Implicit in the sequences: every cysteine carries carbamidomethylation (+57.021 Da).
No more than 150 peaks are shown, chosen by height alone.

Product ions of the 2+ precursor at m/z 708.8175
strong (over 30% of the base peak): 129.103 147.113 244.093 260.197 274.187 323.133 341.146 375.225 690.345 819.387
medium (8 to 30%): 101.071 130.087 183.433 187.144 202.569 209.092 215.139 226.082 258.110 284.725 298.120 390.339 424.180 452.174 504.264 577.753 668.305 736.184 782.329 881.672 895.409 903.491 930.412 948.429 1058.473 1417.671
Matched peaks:
Imm-Q 101.071
y1-H2O+ 129.103
y1-NH3+ 130.087
y1+ 147.113
b2-H2O+ 209.092
internal-NE-H2O 226.082
internal-NE 244.093
internal-EQ 258.110
y2+ 260.197
b3-H2O+ 323.133
b3+ 341.146
y3+ 375.225
b4-H2O+ 452.174
y4+ 504.264
y5+ 690.345
y6+ 819.387
y7-NH3+ 930.412
y8-H2O+ 1058.473
Peptide call: EPNEQEWEDLK (high)
Modifications: none; Chemical formula: C61H89N15O24; Intensity explained: 71%; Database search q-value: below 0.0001; Species: Bacillus subtilis; Observed mass: 1415.620 Da

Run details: Species in the dataset: Escherichia coli and Bacillus subtilis subsp. subtilis 6051-HGW. Experimental condition: strain: ATCC 6051; material: cells; medium: Bacillus minimal medium with glucose; treatment: glucose-2-13C labeling; dose: 0% 13C2 glucose (natural abundance). Enzyme used for proteolysis: trypsin. Note that the data were acquired on Q Exactive Plus with HCD fragmentation.